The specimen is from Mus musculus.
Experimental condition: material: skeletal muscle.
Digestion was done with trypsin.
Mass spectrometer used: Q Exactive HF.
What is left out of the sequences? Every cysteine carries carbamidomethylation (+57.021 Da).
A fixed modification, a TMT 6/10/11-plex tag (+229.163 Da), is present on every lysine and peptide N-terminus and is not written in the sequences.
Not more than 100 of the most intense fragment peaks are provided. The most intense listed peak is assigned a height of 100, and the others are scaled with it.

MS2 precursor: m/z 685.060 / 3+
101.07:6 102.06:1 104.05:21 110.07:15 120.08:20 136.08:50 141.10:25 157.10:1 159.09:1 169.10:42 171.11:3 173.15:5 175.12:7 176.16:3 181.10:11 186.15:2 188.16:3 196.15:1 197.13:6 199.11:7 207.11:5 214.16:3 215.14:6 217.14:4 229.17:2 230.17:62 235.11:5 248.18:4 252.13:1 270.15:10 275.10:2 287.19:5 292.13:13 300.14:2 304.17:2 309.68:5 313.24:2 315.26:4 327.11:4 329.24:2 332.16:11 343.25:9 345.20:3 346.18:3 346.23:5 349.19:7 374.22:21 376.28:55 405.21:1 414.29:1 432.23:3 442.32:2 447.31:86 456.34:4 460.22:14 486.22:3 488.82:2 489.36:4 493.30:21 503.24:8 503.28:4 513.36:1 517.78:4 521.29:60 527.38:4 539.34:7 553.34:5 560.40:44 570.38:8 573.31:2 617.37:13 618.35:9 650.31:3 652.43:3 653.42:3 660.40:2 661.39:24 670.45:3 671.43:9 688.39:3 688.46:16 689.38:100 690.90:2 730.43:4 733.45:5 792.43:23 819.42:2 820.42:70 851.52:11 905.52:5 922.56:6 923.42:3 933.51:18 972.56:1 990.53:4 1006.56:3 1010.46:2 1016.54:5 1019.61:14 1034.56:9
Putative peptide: GSFPAMITPAYQIAK (confidence 0.99)
Modifications: only the fixed ones
Chemical formula: C90[13C]8H155N19[15N]2O24S
Calculated mass: 2052.1484 Da
Matched intensity: 83%
Bonds covered: 14 of 14
From protein: Nebulin-related-anchoring protein (Nrap, Q80XB4)
Protein's organism: Mus musculus
Order not fixed by the main ion series: none
Peak identities: 101.07 immonium Q | 104.05 immonium M | 120.08 immonium F | 136.08 immonium Y | 141.10 internal PA-CO | 169.10 internal PA | 171.11 internal TP-CO | 181.10 internal TP-H2O | 197.13 internal IT-H2O | 199.11 internal TP | 207.11 internal SF-CO | 215.14 internal IT | 230.17 intact tag | 235.11 internal SF | 252.13 internal TPA-H2O | 270.15 internal TPA | 287.19 b1 | 292.13 internal YQ | 300.14 internal PAM | 332.16 internal SFP | 346.18 internal MIT | 346.23 a2 | 374.22 b2 | 376.28 y1 | 405.21 internal YQI | 447.31 y2 | 460.22 internal PAYQ | 493.30 a3 | 503.28 b3-H2O | 521.29 b3 | 560.40 y3 | 573.31 internal PAYQI | 618.35 b4 | 661.39 a5 | 670.45 y4-H2O | 671.43 y4-NH3 | 688.46 y4 | 689.38 b5 | 792.43 a6 | 820.42 b6 | 851.52 y5 | 905.52 a7 | 922.56 y6 | 933.51 b7 | 1006.56 a8 | 1016.54 b8-H2O | 1019.61 y7 | 1034.56 b8